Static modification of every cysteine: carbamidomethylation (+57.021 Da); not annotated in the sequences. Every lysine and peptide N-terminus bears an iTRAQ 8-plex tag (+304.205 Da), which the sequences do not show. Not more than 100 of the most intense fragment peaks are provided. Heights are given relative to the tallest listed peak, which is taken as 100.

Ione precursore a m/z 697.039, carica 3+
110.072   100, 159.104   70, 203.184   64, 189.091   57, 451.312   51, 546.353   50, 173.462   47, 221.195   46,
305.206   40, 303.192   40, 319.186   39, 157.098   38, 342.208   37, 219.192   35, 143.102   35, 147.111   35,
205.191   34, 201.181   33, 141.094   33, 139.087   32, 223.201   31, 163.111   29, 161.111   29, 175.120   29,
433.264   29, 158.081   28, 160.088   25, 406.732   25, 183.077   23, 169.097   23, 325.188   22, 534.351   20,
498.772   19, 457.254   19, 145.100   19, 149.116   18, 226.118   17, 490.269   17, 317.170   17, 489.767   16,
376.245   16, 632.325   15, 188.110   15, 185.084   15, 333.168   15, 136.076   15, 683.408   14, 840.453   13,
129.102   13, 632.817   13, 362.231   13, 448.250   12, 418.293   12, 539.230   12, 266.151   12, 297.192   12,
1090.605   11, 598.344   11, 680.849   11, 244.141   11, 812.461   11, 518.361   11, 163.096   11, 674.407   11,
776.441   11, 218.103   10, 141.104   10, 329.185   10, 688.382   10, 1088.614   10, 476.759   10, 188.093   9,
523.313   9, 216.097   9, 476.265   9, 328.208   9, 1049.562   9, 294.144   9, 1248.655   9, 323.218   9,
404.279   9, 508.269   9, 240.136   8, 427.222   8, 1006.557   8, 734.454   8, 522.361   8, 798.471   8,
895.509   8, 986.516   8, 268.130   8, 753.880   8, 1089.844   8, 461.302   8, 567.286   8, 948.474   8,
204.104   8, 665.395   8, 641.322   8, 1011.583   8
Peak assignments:
- 110.072: immonium H
- 451.312: y1
- 546.353: b3
- 342.208: b4 2+
- 433.264: b2
- 406.732: b5 2+
- 534.351: y2-CH4SO
- 498.772: b7-H2O 2+
- 457.254: b6 2+
- 376.245: b1
- 136.076: immonium Y
- 683.408: b4
- 448.250: b6-H2O 2+
- 598.344: y2
- 680.849: b10-H2O 2+
- 812.461: b5
- 518.361: a3
- 798.471: y4
- 895.509: b6-H2O
- 665.395: b4-H2O
Likeliest peptide: AGIHETTYNSIM(ox)K [99%]
Modifications: oxidation on M12
Matched intensity: 24%
Bonds covered: 9 of 12
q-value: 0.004
Observed mass: 2088.095 Da
Order not fixed by the main ion series: T7-N9, S10-I11

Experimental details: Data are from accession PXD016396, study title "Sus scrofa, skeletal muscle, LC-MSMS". This sample is of Sus scrofa domesticus origin. Recorded for this sample: run type: fraction series; strain: Duroc x Landrace x Large White crossbred; material: longissimus dorsi skeletal muscle; multiplexed diets: control (1.31% lysine), lysine deficiency (0.83% lysine), lysine rescue, pooled reference; fraction: 14. Digestion enzyme: trypsin. Peptides were fragmented with HCD and the spectra were recorded on Orbitrap Fusion.